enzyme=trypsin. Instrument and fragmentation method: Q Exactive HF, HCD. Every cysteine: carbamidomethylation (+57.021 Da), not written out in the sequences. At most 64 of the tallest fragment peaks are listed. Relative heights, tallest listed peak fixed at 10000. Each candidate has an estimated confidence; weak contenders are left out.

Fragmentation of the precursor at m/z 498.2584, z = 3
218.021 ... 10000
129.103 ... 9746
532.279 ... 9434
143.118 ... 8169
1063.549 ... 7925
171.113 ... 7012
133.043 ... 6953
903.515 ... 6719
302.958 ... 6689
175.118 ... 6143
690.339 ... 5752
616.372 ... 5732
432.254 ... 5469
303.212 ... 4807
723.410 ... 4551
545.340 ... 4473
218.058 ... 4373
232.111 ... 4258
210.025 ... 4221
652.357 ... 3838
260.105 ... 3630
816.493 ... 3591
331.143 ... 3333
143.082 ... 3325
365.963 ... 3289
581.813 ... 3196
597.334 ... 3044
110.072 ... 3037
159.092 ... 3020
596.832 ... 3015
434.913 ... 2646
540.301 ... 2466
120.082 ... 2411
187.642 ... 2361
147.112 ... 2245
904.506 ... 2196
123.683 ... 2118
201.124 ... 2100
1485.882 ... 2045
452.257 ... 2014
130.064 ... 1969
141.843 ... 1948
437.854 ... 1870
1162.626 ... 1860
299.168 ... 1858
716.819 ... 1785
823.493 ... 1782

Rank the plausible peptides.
{"LGCVCSSLALEKR": "99%"}

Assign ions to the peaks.
* 133.04 = imm C(cam)
* 143.12 = a2
* 171.11 = b2
* 175.12 = y1
* 201.12 = int(SL)
* 218.06 = int(GC)
* 232.11 = int(CV-CO)
* 260.11 = int(CV)
* 303.21 = y2
* 331.14 = b3
* 432.25 = y3
* 532.28 = y9++
* 545.34 = y4
* 581.81 = y10++
* 616.37 = y5
* 690.34 = y12++
* 816.49 = y7
* 903.52 = y8
* 1063.55 = y9
* 1162.63 = y10

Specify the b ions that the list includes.
b2 and b3.

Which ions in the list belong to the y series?
y1, y2, y3, y4, y5, y7, y8, y9, y10 and y12.

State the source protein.
MAX gene-associated protein (MGA, Q8IWI9), residues 1054 to 1066.

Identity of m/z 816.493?
The peak at m/z 816.493 is assigned to y7, which represents the last 7 residues (SLALEKR), charge 1+.